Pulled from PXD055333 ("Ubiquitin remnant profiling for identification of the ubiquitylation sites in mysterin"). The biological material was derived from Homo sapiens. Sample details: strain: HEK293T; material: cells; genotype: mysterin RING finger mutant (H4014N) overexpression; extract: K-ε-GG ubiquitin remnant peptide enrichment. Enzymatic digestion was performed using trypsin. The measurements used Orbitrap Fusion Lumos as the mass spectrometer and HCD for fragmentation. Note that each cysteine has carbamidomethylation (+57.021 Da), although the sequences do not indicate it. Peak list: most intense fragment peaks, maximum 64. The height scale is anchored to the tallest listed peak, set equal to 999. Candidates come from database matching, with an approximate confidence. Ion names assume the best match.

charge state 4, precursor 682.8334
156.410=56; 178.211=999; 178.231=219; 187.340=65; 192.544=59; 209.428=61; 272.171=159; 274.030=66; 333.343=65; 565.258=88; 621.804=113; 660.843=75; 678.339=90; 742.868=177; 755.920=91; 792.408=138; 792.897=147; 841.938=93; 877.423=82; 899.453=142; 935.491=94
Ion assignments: 565.258 is y9++; 621.804 is y10++ +L; 678.339 is y11++ +L; 742.868 is y12++ +E; 792.408 is y13++ +V; 841.938 is y14++ +V; 899.453 is y15++ +D
ID: VAAESCK(+114.04)ADVVELLLSHADCDRR (confidence 0.90)
Mods: a diglycine remnant of ubiquitin on K7
Formula: C111H186N36O40S2
Calculated mass: 2727.3068 Da
Species: Homo sapiens
Observed mass: 2727.304 Da
Stretches of unproven order: V1-A8, L15-R23